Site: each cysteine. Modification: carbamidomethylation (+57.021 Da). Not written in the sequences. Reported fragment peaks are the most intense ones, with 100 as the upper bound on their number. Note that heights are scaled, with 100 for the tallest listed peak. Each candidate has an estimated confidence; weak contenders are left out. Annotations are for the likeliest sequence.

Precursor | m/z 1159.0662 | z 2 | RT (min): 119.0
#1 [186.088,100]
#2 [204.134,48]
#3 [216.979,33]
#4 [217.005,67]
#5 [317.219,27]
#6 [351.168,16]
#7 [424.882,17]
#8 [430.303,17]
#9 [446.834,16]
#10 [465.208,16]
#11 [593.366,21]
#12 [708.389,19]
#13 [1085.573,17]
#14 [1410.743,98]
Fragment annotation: 204.13 [y2 +GK], 317.22 [y3 +I], 430.30 [y4 +L], 593.37 [y5 +Y], 708.39 [y6 +D], 1085.57 [y9 +YTL], 1410.74 [y12 +PDL], 186.09 [b2 +AN]
Suggested sequence: ANISNYDEPDLYTLDYLIGK
P(correct): 0.90
Also possible: none
Modified residues: none
Formula: C105H157N23O36
Calculated monoisotopic mass: 2316.1162 Da
Precursor mass error: +0.7 ppm
Explained intensity: 68%
Cleavages seen: 8 of 19
Taxon: Streptococcus mutans
Order taken from the database: A1-N2, I3-E8, P9-L11, Y12-L14, G19-K20

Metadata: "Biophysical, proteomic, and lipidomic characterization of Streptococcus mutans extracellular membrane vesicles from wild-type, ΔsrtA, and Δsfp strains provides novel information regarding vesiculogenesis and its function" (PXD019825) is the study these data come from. The sample is from Streptococcus mutans serotype C. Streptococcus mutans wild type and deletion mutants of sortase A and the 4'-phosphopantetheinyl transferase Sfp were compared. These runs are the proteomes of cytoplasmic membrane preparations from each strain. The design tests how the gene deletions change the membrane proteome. The sample: material: cytoplasmic membrane; medium: Terleckyj defined medium; genotype: sfp deletion. Digestion protease: trypsin. The instrument used was Q Exactive HF.